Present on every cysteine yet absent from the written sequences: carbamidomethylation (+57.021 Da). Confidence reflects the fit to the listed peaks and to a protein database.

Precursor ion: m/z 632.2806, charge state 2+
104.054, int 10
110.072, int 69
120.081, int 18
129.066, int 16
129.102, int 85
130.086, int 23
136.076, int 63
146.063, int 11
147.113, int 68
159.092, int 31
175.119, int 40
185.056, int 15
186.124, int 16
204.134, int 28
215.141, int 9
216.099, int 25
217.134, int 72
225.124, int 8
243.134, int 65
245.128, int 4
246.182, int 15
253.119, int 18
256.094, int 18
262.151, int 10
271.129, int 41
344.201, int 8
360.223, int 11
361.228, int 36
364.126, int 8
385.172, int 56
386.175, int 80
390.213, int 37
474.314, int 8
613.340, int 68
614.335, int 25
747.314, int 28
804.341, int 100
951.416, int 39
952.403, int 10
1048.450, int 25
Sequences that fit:
1. TNPFGPNCNSR (confidence 0.99)
PTMs: only the fixed ones | Calculated mass: 1262.5462 Da | Backbone bonds with an ion: 6 of 10 | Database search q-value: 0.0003 | Protein match: Protein PIN-LIKES 2 (PILS2, Q9C999) | Position in protein: 141-151 | Taxon: Arabidopsis thaliana
Ions assigned: 804.341 = y7 | 175.119 = y1 | 951.416 = y8 | 747.314 = y6 | 1048.450 = y9 | 216.099 = b2 | 120.081 = immonium F | 262.151 = y2 | 245.128 = y2-NH3

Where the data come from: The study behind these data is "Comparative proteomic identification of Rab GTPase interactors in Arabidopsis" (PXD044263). Biological source: Arabidopsis thaliana. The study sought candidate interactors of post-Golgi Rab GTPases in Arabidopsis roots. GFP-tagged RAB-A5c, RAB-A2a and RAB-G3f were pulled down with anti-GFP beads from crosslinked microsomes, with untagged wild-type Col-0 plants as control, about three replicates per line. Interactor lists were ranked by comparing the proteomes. Sample details: strain: Col-0; material: roots; treatment: naphthyl acetic acid; dose: 5 µM; time: 3 days after treatment (17 days growth); medium: 0.3x Murashige and Skoog, 1% sucrose, liquid; extract: anti-GFP co-immunoprecipitation of crosslinked microsomes. Digestion of the proteins employed trypsin. The instrument used was Q Exactive.